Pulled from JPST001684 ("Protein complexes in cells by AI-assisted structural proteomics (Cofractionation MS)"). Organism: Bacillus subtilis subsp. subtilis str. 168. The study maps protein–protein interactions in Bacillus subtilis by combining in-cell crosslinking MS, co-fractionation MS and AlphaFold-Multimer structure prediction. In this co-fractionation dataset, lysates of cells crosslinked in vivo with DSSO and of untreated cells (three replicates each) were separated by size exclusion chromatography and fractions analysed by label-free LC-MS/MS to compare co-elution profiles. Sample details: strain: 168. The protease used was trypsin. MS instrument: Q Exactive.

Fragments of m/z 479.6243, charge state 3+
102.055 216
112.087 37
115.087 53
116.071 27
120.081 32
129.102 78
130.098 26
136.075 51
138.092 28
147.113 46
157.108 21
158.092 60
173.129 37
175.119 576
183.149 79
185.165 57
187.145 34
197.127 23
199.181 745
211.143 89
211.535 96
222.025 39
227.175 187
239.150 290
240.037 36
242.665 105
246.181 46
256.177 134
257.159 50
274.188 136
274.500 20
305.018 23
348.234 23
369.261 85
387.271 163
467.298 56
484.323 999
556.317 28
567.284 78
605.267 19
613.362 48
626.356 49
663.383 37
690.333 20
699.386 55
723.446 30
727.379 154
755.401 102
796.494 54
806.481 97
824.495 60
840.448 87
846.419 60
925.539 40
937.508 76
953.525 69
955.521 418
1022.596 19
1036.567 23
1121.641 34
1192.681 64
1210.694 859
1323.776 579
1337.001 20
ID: ILVRPSGTEPLVR [confident]
Modifications: none
Formula: C64H113N19O18
Precursor error: -0.0 ppm
Bonds covered: 10 of 12
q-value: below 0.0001
Protein's organism: Bacillus subtilis
Residues the ladder does not order: P5-G7
Peak assignments: 484.323 (y4); 1210.694 (y11); 199.181 (a2); 1323.776 (y12); 175.119 (y1); 955.521 (y9); 102.055 (imm. E); 227.175 (b2); 387.271 (y3); 274.188 (y2); 256.177 (y2-H2O); 242.665 (y4^2+); 806.481 (b8-H2O); 211.143 (int PL); 840.448 (y8-H2O); 369.261 (y3-H2O); 183.149 (int PL-CO); 937.508 (y9-H2O); 1192.681 (y11-H2O); 158.092 (y1-NH3); 824.495 (b8); 467.298 (y4-NH3); 257.159 (y2-NH3); 613.362 (y5); 112.087 (imm. R-NH3); 723.446 (b7); 556.317 (y10^2+); 157.108 (y1-H2O)